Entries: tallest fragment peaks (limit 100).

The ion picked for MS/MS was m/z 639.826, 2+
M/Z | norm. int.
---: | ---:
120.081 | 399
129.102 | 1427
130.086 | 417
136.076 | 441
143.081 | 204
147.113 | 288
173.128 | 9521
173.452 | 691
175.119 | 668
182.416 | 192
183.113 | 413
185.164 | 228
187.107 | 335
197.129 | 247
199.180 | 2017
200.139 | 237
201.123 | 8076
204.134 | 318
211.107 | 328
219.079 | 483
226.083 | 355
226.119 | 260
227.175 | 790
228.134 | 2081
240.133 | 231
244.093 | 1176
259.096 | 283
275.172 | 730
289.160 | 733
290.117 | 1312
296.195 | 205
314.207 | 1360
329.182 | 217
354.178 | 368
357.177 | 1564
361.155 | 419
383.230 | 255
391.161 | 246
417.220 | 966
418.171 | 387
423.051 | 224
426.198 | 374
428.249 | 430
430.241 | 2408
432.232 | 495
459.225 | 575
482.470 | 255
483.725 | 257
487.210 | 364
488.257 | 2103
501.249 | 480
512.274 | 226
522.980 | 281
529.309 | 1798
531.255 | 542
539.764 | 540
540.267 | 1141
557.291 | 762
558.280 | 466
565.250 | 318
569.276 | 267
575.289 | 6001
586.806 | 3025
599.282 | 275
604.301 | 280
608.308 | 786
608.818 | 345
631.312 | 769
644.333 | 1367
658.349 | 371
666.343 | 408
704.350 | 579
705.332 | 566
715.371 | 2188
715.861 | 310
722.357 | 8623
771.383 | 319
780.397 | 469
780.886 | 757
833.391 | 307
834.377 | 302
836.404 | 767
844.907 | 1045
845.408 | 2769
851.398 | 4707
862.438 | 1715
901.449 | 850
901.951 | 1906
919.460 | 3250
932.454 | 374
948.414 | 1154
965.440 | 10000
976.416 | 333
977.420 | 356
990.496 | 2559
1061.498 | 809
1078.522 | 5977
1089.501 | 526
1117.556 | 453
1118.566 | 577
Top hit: TVINEFSAQNR, almost certain
Modifications: none
Theoretical neutral mass: 1277.6364 Da
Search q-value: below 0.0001
Residues the ladder does not order: T1-V2
Annotation: 120.081 F immonium, 173.128 a2, 175.119 y1, 183.113 b2-H2O, 200.139 int. IN-CO, 201.123 b2, 226.083 int. NE-H2O, 228.134 int. IN, 244.093 int. NE, 289.160 y2, 296.195 b3-H2O, 314.207 b3, 357.177 int. INE, 391.161 int. NEF, 417.220 y3, 426.198 y7++, 428.249 b4, 488.257 y4, 531.255 y9-NH3++, 539.764 y9++, 540.267 b5-NH3, 557.291 b5, 575.289 y5, 631.312 precursor-NH3++, 705.332 y6-NH3, 722.357 y6, 833.391 y7-H2O, 834.377 y7-NH3, 845.408 b8-NH3, 851.398 y7, 862.438 b8, 948.414 y8-NH3, 965.440 y8, 990.496 b9, 1061.498 y9-NH3, 1078.522 y9
Probably co-isolated: AAM[Oxidation]AGFADVPGTR [z=2] - 143.081 b2, 290.117 b3, 361.155 b4, 418.171 b5, 430.241 y4, 529.309 y5, 644.333 y6, 715.371 y7, 919.460 y9

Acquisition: Recorded for this sample: material: cell lysate; treatment: vehicle (DMSO); time: 4 h. Digestion enzyme: trypsin. Measurements were performed with Orbitrap Fusion as the instrument.